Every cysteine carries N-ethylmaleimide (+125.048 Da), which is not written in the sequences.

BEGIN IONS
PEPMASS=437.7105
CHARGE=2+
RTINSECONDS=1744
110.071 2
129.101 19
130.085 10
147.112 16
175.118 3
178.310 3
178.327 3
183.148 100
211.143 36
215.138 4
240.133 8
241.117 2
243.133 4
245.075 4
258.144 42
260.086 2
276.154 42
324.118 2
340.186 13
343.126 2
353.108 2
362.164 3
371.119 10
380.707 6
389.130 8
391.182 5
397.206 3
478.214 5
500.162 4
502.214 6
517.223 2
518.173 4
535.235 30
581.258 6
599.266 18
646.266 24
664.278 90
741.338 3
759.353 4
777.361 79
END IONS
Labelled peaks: 183.15 = a2, 664.28 = y6, 777.36 = y7, 258.14 = y2-H2O, 276.15 = y2, 211.14 = b2, 535.24 = y5, 646.27 = y6-H2O, 129.10 = y1-H2O, 599.27 = b6, 147.11 = y1, 340.19 = b3, 130.09 = y1-NH3, 389.13 = internal EGSD, 581.26 = b6-H2O, 391.18 = y3, 478.21 = y4, 245.08 = internal DE, 759.35 = y7-H2O, 215.14 = internal LE-CO, 243.13 = internal LE, 397.21 = b4, 260.09 = internal GSD, 517.22 = y5-H2O
What it could be:
1) PLEGSDEK - 99%
PTMs: none
Precursor error: -1.7 ppm
Share of listed intensity explained: 90%
Cleavages seen: 7 of 7
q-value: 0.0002
Termini: one end was not made by the enzyme

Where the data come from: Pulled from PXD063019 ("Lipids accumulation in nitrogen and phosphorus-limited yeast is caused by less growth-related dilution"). Organisms in this study: Yarrowia lipolytica and Rhodotorula toruloides. Conditions of this sample: strain: IFO0880; material: cells; method: label-free data-dependent acquisition, Orbitrap Fusion Lumos. The protease used was trypsin. MS2 fragmentation method: HCD.